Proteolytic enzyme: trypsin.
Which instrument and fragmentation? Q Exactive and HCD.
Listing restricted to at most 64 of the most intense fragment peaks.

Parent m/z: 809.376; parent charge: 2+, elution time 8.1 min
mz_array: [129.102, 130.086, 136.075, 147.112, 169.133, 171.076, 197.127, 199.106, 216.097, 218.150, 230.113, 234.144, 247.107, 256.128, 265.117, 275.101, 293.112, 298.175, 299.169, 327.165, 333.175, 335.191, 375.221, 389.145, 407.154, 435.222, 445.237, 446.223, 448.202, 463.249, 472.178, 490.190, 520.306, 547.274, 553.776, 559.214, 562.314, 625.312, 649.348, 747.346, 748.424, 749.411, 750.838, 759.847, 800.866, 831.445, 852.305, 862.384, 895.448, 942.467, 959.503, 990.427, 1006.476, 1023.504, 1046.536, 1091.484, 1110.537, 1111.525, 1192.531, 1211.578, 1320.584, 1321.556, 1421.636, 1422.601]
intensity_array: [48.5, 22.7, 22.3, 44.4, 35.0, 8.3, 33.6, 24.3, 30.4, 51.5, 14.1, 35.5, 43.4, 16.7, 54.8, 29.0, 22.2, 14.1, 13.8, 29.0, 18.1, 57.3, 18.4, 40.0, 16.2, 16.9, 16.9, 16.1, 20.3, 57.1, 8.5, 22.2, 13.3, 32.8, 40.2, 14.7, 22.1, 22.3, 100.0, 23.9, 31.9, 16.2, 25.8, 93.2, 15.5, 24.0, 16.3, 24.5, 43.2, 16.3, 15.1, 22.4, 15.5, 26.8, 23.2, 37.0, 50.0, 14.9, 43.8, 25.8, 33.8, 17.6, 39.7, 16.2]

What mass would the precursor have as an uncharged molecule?
In daltons, 1616.737, from (m/z − 1.00728) × 2.

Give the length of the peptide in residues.
Peptide length = 14 residues.

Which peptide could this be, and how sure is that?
{"EYNTSQM(ox)VSVQTSK": "near certain"}

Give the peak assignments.
y(1) (147.112); y(2) (234.144); y(3) (335.191); y(4) (463.249); y(5) (562.314); y(6) (649.348); y(7) (748.424); y(8) (895.448); y(9) (1023.504); y(10) (1110.537); y(11) (1211.578); b(2) (293.112); b(3) (407.154); y(1)-H2O (129.102); y(1)-NH3 (130.086); y(4)-H2O (445.237); y(4)-NH3 (446.223); y(9)-NH3 (1006.476); y(10)-CH4SO (1046.536); b(2)-H2O (275.101); b(3)-H2O (389.145); b(4)-H2O (490.190); b(7)-H2O (852.305); a(2) (265.117); parent-NH3 2+ (800.866); internal NT (216.097); internal QT (230.113); immonium Y (136.075)

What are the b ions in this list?
b2 and b3.

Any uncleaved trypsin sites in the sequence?
No missed sites.

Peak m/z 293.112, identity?
The m/z 293.112 peak is b(2), meaning the first 2 residues (EY), charge 1+.